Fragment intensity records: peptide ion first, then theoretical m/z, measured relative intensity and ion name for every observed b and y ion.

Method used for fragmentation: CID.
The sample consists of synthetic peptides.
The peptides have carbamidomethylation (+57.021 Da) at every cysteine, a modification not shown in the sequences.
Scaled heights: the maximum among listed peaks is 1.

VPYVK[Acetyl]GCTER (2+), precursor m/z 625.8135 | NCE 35
(197.128 0.02) b2
(304.162 0.01) y2
(360.192 0.12) b3
(396.687 0.04) y6++
(405.209 0.03) y3
(446.221 0.03) y7++
(459.260 0.08) b4
(527.753 0.17) y8++
(565.240 0.04) y4
(576.279 1.00) y9++
(622.261 0.06) y5
(686.387 0.03) b6
(792.367 0.41) y6
(846.418 0.02) b7
(891.435 0.22) y7
(1054.499 0.20) y8
(1076.508 0.05) b9
(1151.551 0.02) y9

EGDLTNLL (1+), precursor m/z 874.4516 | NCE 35
(359.229 0.02) y3
(460.277 0.06) y4
(516.230 0.10) b5
(573.361 0.02) y5
(630.273 0.14) b6
(743.357 1.00) b7

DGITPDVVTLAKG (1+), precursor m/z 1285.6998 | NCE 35
(484.240 0.04) b5
(489.303 0.10) y5
(588.372 0.09) y6
(599.267 0.02) b6
(687.440 0.16) y7
(698.336 0.09) b7
(797.404 0.18) b8
(802.467 0.01) y8
(898.452 0.12) b9
(899.520 0.30) y9
(1000.567 0.13) y10
(1011.536 0.27) b10
(1082.573 0.39) b11
(1113.651 0.04) y11
(1170.673 1.00) y12
(1210.668 0.07) b12

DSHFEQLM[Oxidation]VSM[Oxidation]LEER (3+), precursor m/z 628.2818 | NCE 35
(217.106 0.02) y3++
(244.100 0.02) b4++
(273.648 0.02) y4++
(304.162 0.18) y2
(340.125 0.03) b3
(347.165 0.03) y5++
(372.651 0.03) b6++
(390.681 0.19) y6++
(429.193 0.17) b7++
(433.204 0.33) y3
(440.216 0.21) y7++
(487.194 0.06) b4
(502.711 0.75) b8++
(513.733 0.49) y8++
(546.288 0.44) y4
(552.245 0.61) b9++
(570.275 0.41) y9++
(595.761 0.42) b10++
(616.236 0.53) b5
(634.305 0.02) y10++
(669.279 0.19) b11++
(693.324 0.33) y5
(698.826 0.10) y11++
(725.821 0.20) b12++
(744.295 0.26) b6
(772.360 0.07) y12++
(780.356 1.00) y6
(790.342 0.29) b13++
(840.890 0.12) y13++
(854.863 0.22) b14++
(857.379 0.34) b7
(879.424 0.66) y7
(884.406 0.03) y14++
(1004.414 0.28) b8
(1026.459 0.15) y8
(1103.483 0.13) b9
(1190.515 0.02) b10

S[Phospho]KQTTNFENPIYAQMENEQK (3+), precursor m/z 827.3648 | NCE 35
(275.171 0.03) y2
(296.101 0.02) b2
(313.631 0.01) b5++
(324.153 0.02) y5++
(389.674 0.02) y6++
(404.214 0.06) y3
(424.159 0.04) b3
(444.187 0.02) b7++
(453.703 0.03) y7++
(489.221 0.04) y8++
(508.708 0.05) b8++
(518.257 0.27) y4
(525.207 0.02) b4
(565.729 0.13) b9++
(570.753 0.18) y9++
(614.256 0.07) b10++
(626.255 0.05) b5
(627.295 0.04) y10++
(647.299 0.51) y5
(670.798 0.23) b11++
(675.822 0.40) y11++
(732.843 0.26) y12++
(740.297 0.11) b6
(752.329 0.25) b12++
(778.340 1.00) y6
(787.848 0.15) b13++
(797.364 0.21) y13++
(851.877 0.13) b14++
(870.898 0.06) y14++
(887.366 0.06) b7
(906.399 0.38) y7
(917.398 0.19) b15++
(927.920 0.06) y15++
(977.436 0.58) y8
(978.444 0.25) y16++
(981.919 0.12) b16++
(1016.408 0.12) b8
(1028.968 0.04) y17++
(1038.940 0.07) b17++
(1092.997 0.02) y18++
(1103.462 0.15) b18++
(1130.451 0.33) b9
(1140.499 0.59) y9
(1157.044 0.01) y19++
(1167.491 0.27) b19++
(1227.504 0.02) b10
(1253.583 0.03) y10
(1340.588 0.11) b11
(1350.636 0.07) y11
(1503.652 0.03) b12
(1574.689 0.02) b13

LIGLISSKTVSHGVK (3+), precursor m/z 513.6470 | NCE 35
(227.175 0.06) b2
(284.197 0.01) b3
(397.281 0.01) b4
(527.294 0.02) y5
(571.830 0.08) y11++
(628.372 0.01) y12++
(656.883 1.00) y13++
(696.914 0.01) b14++
(713.425 0.07) y14++

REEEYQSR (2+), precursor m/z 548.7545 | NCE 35
(175.119 0.39) y1
(262.151 0.11) y2
(286.151 0.25) b2
(390.210 0.38) y3
(415.194 0.58) b3
(461.699 0.06) b7++
(470.704 0.80) y7++
(544.236 0.98) b4
(553.273 0.51) y4
(682.315 1.00) y5
(707.299 0.81) b5
(811.358 0.89) y6
(835.358 0.63) b6
(922.390 0.56) b7
(940.401 0.61) y7

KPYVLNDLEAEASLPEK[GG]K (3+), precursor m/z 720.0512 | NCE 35
(308.177 0.03) y4++
(358.211 0.02) b6++
(389.251 0.10) y2
(408.235 0.02) y6++
(443.753 0.03) y7++
(472.266 0.02) b8++
(488.287 0.03) b4
(518.293 0.03) y3
(536.787 0.03) b9++
(543.793 0.06) y9++
(572.306 0.06) b10++
(601.371 0.05) b5
(608.314 0.04) y10++
(615.346 1.00) y4
(636.827 0.12) b11++
(664.856 0.14) y11++
(672.346 0.06) b12++
(715.414 0.01) b6
(728.430 0.10) y5
(772.404 0.06) b14++
(815.462 0.22) y6
(820.930 0.01) b15++
(830.441 0.06) b7
(835.933 0.01) y14++
(885.468 0.01) y15++
(886.499 0.11) y7
(943.525 0.02) b8
(966.999 0.03) y16++
(1006.520 0.07) b17++
(1015.542 0.11) y8
(1072.567 0.08) b9
(1086.579 0.02) y9
(1143.604 0.03) b10
(1215.622 0.02) y10
(1272.647 0.03) b11
(1343.684 0.02) b12
(1543.800 0.01) b14

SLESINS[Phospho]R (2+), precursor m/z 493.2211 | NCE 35
(175.119 0.03) y1
(201.123 0.65) b2
(285.126 0.02) y4++
(330.166 0.33) b3
(342.117 0.08) y2
(393.163 0.43) y6++
(417.198 0.10) b4
(449.705 0.04) y7++
(456.160 0.50) y3
(530.282 0.08) b5
(569.244 0.16) y4
(644.325 0.04) b6
(656.276 1.00) y5
(785.319 0.73) y6
(811.323 0.02) b7